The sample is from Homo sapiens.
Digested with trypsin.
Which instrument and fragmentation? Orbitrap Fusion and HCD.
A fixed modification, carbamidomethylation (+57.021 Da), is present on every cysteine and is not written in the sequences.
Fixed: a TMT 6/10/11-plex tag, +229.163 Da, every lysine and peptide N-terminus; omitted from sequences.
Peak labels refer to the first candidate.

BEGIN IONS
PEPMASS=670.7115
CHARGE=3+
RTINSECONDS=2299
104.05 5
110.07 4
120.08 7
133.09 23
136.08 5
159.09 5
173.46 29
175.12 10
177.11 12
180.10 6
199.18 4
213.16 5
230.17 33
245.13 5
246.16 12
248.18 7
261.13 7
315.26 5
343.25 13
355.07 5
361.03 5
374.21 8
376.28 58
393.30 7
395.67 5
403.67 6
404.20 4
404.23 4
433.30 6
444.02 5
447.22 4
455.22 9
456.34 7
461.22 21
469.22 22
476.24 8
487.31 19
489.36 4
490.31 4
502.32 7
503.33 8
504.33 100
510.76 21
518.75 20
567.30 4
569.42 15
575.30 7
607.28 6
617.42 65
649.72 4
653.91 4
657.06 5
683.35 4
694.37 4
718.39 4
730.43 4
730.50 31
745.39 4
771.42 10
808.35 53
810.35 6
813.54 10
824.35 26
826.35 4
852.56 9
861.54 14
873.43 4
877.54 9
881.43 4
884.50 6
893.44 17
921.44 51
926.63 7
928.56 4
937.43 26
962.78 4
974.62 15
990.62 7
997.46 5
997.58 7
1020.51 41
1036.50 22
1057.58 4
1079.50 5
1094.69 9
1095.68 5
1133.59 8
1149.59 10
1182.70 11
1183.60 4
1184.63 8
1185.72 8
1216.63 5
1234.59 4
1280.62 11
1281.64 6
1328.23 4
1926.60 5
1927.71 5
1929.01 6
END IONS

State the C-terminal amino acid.
The residue is lysine (K).

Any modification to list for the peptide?
Yes, the peptide carries oxidation on M9.

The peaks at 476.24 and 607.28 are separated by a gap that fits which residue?
The gap equals 131.04 and corresponds to methionine (M), which has a residue mass of 131.04.

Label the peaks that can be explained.
376.28 -> y1, 504.33 -> y2, 617.42 -> y3, 730.50 -> y4, 877.54 -> y5, 990.62 -> y6, 476.24 -> b2, 607.28 -> b3, 808.35 -> b5, 921.44 -> b6, 1020.51 -> b7, 1133.59 -> b8, 1280.62 -> b9, 487.31 -> y2-NH3, 813.54 -> y5-CH4SO, 926.63 -> y6-CH4SO, 1216.63 -> b9-CH4SO, 893.44 -> a6, 374.21 -> int(LM(ox)L), 104.05 -> immonium M, 230.17 -> intact tag

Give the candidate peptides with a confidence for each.
MDMSNIVLM(ox)LIQK, 0.95